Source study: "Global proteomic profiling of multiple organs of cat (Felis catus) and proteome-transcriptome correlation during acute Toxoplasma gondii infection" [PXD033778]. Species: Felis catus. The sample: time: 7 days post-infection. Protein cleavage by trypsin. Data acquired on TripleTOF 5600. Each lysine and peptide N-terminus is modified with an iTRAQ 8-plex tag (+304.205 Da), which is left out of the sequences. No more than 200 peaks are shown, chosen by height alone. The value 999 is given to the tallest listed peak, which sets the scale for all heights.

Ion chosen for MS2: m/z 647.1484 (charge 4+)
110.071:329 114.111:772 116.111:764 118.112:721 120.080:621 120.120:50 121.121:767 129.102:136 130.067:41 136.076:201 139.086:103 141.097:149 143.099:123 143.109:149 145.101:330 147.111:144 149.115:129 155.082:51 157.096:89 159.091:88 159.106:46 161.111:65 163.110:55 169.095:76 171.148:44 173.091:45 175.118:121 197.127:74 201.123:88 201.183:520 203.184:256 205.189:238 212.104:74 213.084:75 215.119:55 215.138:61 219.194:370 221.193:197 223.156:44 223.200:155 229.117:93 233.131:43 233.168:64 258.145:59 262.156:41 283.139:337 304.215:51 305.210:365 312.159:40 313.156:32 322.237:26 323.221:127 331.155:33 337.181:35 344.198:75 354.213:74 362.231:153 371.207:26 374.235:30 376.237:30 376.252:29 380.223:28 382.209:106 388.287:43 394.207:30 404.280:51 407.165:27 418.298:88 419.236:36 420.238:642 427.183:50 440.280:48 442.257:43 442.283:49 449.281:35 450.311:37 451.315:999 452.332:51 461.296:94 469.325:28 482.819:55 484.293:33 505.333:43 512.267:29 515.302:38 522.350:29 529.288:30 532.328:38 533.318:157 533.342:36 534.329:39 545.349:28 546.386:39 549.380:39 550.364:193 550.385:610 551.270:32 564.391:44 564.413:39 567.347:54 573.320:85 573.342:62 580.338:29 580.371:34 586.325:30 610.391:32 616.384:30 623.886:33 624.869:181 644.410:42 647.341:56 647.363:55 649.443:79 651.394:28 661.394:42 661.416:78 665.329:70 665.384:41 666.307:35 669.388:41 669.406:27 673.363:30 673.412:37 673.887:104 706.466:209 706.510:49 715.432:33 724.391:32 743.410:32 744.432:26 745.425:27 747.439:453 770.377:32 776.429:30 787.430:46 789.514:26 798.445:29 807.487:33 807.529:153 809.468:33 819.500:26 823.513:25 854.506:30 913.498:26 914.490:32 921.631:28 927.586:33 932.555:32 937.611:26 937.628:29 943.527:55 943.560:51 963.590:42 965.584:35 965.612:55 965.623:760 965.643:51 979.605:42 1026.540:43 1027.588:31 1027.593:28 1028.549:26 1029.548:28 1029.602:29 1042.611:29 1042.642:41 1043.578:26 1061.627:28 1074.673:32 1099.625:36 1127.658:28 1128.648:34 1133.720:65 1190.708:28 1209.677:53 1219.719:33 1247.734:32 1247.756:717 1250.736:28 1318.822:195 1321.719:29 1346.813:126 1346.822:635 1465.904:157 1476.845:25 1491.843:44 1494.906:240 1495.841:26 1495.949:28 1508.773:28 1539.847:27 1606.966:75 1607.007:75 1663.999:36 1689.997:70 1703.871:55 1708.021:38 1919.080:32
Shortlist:
1. DIKPANVFITATGVVK - 99%
Molecular formula: C98[13C]21H201N28[15N]3O31; Intensity explained: 47%; Cleavages seen: 14 of 15; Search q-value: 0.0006; Neutral mass: 2584.564 Da; Order not fixed by the main ion series: P4-A5
Matched peaks:
ion	m/z
reporter ion	114.111
reporter ion	116.111
reporter ion	118.112
reporter ion	120.120
reporter ion	121.121
internal TGV	258.145
internal PAN	283.139
tag ion	305.210
internal PANV	382.209
b1	420.238
y1	451.315
a2	505.333
b2-H2O	515.302
b2	533.318
y2	550.385
y3	649.443
y10-NH3++	661.416
y4	706.466
b8++	747.439
y5-H2O	789.514
y5	807.529
b10++	854.506
a3	937.628
b3	965.623
y7	979.605
y8-H2O	1074.673
b5	1133.720
b6	1247.756
a7	1318.822
b7	1346.822
b8-NH3	1476.845
b9	1606.966
b10-H2O	1689.997
b10	1708.021
b13-H2O	1919.080